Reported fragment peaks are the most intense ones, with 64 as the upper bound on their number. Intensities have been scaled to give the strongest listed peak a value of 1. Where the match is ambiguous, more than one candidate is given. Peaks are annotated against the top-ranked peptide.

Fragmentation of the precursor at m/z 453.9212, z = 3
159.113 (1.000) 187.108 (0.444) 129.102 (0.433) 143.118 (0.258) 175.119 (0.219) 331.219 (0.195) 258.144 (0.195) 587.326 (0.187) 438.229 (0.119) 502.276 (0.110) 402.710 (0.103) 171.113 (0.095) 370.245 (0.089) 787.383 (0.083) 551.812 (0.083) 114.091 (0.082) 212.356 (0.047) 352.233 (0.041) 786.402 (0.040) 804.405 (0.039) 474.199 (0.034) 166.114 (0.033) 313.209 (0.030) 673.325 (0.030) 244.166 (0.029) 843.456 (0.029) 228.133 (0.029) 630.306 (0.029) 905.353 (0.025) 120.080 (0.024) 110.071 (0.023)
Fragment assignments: y1 at 175.119, y2 at 331.219, y2++ at 166.114, y7 at 804.405, y7++ at 402.710, y8++ at 438.229, y9++ at 502.276, y10++ at 551.812, y11++ at 587.326, b2 at 187.108, b3 at 258.144, y2-H2O at 313.209, y7-H2O at 786.402, y7-NH3 at 787.383, a2 at 159.113, internal VA-CO at 143.118, internal VA at 171.113, internal AVKA at 370.245, internal PGFGD at 474.199, immonium F at 120.080
Proposed sequence: SVAVKAPGFGDRR
Posterior probability: 99%
PTMs: none
Formula: C59H98N20O17
Error: -0.1 ppm
Cleavages seen: 7 of 12
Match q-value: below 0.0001
Neutral mass: 1358.742 Da

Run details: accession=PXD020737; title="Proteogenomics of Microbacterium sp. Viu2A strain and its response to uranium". The sample was taken from Microbacterium sp. Experimental condition: strain: Viu2A. The proteins were cleaved with trypsin. Instrument | Q Exactive HF.